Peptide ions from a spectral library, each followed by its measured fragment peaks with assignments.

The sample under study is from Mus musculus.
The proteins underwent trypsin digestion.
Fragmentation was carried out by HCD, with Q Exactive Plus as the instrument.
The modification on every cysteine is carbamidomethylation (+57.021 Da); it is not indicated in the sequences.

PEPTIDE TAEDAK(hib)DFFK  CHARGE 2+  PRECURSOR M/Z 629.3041
101.071 12
102.055 10 E immonium
110.071 4
120.081 11 F immonium
129.103 14 y1-H2O
130.086 13 y1-NH3
136.076 13
145.098 100 a2
147.113 18 y1
152.107 10
170.118 28
173.093 54 b2
173.473 7
175.119 6
187.145 16
193.098 13
201.087 6 int. AE
230.078 6
263.103 4 int. DF
294.182 12 y2
330.167 7 int. K(hib)D
331.199 5
401.202 12 int. DAK(hib)
441.253 16 y3
477.235 7 int. K(hib)DF
516.235 5 int. DAK(hib)D
556.280 21 y4
627.265 6
645.276 5
770.409 15 y5
841.448 18 y6
899.449 5
924.468 8
925.484 5
927.454 7
956.479 28 y7
1037.553 10
1067.503 10 y8-H2O
1085.519 25 y8
1156.554 5 y9
Certainty: good

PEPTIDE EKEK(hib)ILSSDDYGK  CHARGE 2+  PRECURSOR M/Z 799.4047
129.103 100 y1-H2O
130.086 12 y1-NH3
136.076 20 Y immonium
147.113 20 y1
170.118 33
186.124 12 y2-H2O
187.145 9
204.135 59 y2
222.124 12
240.135 61 b2-H2O
258.145 16 b2
286.141 9
300.229 14 int. K(hib)I-CO
326.172 31 int. EK(hib)-H2O
328.225 8 int. K(hib)I
344.183 25 int. EK(hib)
351.167 13
367.199 58 y3
369.178 23 b3-H2O
387.188 27 b3
405.127 16 int. SSDD
439.259 12 int. EK(hib)I-H2O
457.267 14 int. EK(hib)I
482.220 21
500.275 12
565.299 9
583.311 29 b4-H2O
597.255 12 y5
601.324 15 b4
684.287 30 y6
686.413 9 a5
696.397 15 b5-H2O
714.411 12 b5
771.319 76 y7
790.903 8
866.392 9 y8-H2O
884.402 89 y8
997.486 55 y9
1211.618 24 y10
1340.667 22 y11
Certainty: good